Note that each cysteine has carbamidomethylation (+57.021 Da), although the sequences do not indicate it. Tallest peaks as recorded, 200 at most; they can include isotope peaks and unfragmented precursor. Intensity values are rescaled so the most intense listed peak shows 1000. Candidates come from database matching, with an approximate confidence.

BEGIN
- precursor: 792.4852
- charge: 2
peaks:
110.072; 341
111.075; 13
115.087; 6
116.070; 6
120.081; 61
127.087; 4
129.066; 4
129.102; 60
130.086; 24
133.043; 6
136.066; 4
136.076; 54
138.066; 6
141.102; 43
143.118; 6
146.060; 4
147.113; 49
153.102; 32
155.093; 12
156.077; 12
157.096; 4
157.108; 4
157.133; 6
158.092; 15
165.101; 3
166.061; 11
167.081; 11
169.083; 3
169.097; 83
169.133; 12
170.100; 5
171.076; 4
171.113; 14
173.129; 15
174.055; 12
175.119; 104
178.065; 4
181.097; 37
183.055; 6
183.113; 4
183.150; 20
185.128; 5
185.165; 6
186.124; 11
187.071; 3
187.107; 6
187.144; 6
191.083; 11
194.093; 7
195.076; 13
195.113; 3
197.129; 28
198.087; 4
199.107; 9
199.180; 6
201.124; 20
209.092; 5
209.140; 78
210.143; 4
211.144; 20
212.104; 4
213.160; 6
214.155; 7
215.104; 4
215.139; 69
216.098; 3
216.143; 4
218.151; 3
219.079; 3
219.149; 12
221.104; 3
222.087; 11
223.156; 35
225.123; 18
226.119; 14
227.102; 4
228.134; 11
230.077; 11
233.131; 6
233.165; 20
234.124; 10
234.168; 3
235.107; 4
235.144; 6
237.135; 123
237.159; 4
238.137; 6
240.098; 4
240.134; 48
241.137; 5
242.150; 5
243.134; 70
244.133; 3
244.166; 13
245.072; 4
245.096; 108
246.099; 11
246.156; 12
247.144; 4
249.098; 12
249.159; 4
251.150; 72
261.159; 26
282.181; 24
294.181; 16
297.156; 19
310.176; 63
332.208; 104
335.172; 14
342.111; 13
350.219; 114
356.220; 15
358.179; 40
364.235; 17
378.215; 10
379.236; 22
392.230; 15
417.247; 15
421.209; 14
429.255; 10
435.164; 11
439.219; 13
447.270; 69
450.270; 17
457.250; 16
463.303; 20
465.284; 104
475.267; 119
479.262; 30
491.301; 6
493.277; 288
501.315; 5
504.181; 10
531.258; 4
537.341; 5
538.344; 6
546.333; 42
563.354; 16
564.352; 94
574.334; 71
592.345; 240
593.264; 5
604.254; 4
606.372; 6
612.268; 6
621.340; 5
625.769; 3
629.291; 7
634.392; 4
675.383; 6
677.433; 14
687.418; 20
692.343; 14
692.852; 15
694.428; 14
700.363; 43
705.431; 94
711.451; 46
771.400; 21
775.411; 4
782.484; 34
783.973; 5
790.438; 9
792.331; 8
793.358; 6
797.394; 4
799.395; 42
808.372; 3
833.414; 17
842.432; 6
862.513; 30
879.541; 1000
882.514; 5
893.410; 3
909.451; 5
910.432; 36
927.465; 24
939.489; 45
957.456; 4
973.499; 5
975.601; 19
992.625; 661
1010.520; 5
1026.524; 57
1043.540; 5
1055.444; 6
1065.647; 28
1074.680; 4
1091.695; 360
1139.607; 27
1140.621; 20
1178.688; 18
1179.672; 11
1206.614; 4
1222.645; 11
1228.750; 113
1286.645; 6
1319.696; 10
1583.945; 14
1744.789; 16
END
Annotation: 175.119 is y1; 246.156 is y2; 501.315 is y5; 711.451 is y7; 782.484 is y8; 879.541 is y9; 992.625 is y10; 1091.695 is y11; 1228.750 is y12; 243.134 is b2; 356.220 is b3; 493.277 is b4; 592.345 is b5; 705.431 is b6; 634.392 is b12^2; 157.108 is y1-H2O; 158.092 is y1-NH3; 694.428 is y7-NH3; 862.513 is y9-NH3; 975.601 is y10-NH3; 606.372 is y12-NH3^2; 225.123 is b2-H2O; 475.267 is b4-H2O; 574.334 is b5-H2O; 687.418 is b6-H2O; 1065.647 is b10-H2O; 215.139 is a2; 465.284 is a4; 564.352 is a5; 677.433 is a6; 783.973 is precursor-NH3^2; 141.102 is internal PA-CO; 157.133 is internal LA-CO; 169.097 is internal PA; 183.150 is internal LP-CO; 185.128 is internal LA; 185.165 is internal VL-CO; 209.140 is internal HV-CO; 211.144 is internal LP; 213.160 is internal VL; 223.156 is internal LH-CO; 237.135 is internal HV; 251.150 is internal LH; 282.181 is internal LPA; 350.219 is internal LHV; 364.235 is internal LLH; 379.236 is internal LPAP; 447.270 is internal HVLP; 450.270 is internal PAPLA; 463.303 is internal LLHV; 537.341 is internal PLALAA; 563.354 is internal PAPLAL; 110.072 is Imm-H; 111.075 is Imm-H M+1; 170.100 is internal PA M+1; 210.143 is internal HV-CO M+1; 216.143 is a2 M+1; 238.137 is internal HV M+1
Assignment: ELLHVLPAPLALAAR [confident]
Elemental formula: C74H126N20O18 | Source protein: Integrator complex subunit 9 (LOC118278270, A0A2H1WHU2) | Order taken from the database: E1-L2, P9-L10, A11-L12

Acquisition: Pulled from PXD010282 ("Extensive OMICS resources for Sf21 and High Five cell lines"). The study's record names Spodoptera frugiperda and Trichoplusia ni. The sample: strain: Sf21; material: cells; extract: tryptic peptides, high pH reversed-phase prefractionated; method: MaxQuant Andromeda peak list, HCD FTMS. Enzymatic digestion was performed using trypsin. Multiply charged fragments may be listed at their singly charged m/z, since the data were charge-deconvoluted.